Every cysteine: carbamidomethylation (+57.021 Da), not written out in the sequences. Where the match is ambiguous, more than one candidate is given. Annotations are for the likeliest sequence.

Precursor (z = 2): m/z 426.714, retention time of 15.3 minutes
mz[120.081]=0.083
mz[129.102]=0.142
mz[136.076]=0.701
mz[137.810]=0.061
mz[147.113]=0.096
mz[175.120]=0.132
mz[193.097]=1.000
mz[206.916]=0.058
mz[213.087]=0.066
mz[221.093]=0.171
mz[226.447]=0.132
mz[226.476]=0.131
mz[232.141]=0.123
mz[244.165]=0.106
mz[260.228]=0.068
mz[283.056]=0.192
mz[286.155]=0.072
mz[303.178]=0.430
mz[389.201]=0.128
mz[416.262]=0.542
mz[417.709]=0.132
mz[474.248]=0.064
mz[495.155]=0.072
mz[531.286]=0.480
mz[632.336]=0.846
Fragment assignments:
- 136.076: imm(Y)
- 175.120: y1
- 193.097: a2
- 221.093: b2
- 232.141: y2
- 303.178: y3
- 389.201: y7-H2O++
- 416.262: y4
- 417.709: p-H2O++
- 531.286: y5
- 632.336: y6
Match: GYTDIAGR - moderate, 65%; GYTDLAGR - very weak, 30%
These differ only by I and L, which have the same mass.

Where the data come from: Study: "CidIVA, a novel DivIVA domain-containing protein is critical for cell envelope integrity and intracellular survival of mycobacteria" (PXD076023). Peptides were generated by digestion with trypsin. For these measurements the instrument was orbitrap and fragmentation was done by HCD.